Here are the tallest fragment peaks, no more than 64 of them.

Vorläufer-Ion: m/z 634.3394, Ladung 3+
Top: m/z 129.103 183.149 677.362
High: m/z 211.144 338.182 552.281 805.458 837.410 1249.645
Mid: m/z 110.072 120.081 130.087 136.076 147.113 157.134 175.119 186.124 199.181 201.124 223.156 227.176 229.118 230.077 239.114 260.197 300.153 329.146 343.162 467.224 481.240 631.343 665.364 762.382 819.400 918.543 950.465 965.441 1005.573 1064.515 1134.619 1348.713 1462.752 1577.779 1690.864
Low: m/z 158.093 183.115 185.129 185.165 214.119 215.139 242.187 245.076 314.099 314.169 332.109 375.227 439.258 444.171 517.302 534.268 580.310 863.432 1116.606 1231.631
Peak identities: 175.119 -> y1 | 338.182 -> y2 | 467.224 -> y3 | 580.310 -> y4 | 677.362 -> y5 | 805.458 -> y6 | 918.543 -> y7 | 1005.573 -> y8 | 1134.619 -> y9 | 1249.645 -> y10 | 1348.713 -> y11 | 1462.752 -> y12 | 1577.779 -> y13 | 1690.864 -> y14 | 211.144 -> b2 | 439.258 -> b4 | 158.093 -> y1-NH3 | 1116.606 -> y9-H2O | 1231.631 -> y10-H2O | 183.149 -> a2 | 183.115 -> int SL-H2O | 186.124 -> int NV-CO | 199.181 -> int II-CO | 201.124 -> int SL | 214.119 -> int NV | 227.176 -> int II | 229.118 -> int ID | 230.077 -> int DN | 242.187 -> int LK | 245.076 -> int DE | 314.099 -> int DES-H2O | 329.146 -> int DNV | 332.109 -> int DES | 343.162 -> int IDN | 444.171 -> int DNVD | 136.076 -> imm. Y
Peptide candidates:
  PIIDNVDESLKPIEYR - secure
Mods: none; Monoisotopic mass: 1899.9942 Da; Mass error: +1.1 ppm; Matched intensity: 68%; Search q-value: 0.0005

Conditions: Species listed for the study: Spodoptera frugiperda and Trichoplusia ni. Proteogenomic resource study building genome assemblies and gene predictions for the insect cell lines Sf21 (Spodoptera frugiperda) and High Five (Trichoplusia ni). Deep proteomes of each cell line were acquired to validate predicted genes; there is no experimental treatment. Sample conditions: strain: Sf21; material: cells; extract: tryptic peptides, high pH reversed-phase prefractionated; method: MaxQuant Andromeda peak list, HCD FTMS. Proteins were proteolysed with trypsin. Peaks come from MaxQuant's processed lists, in which most multiply charged fragments are given as 1+.